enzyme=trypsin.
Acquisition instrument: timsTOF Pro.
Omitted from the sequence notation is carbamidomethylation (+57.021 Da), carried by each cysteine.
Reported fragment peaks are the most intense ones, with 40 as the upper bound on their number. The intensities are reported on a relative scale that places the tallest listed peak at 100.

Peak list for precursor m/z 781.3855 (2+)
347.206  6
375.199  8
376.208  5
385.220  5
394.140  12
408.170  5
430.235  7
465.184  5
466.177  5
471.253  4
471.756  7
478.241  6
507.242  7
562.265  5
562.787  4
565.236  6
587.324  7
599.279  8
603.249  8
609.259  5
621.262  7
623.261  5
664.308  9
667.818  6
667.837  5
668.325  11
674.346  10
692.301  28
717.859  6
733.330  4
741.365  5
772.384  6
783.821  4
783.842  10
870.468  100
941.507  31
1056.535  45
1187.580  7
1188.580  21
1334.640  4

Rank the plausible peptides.
GAVFMDAPVSGGVGAAR
How sure: 0.99

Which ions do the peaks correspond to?
347.206 a4
375.199 b4
394.140 int. FMD
471.253 y11 2+
587.324 y7
603.249 b6-H2O
621.262 b6
664.308 a7
667.837 y14 2+
674.346 y8
692.301 b7
772.384 precursor-H2O 2+
870.468 y10
941.507 y11
1056.535 y12
1187.580 y13
1188.580 b13
1334.640 y14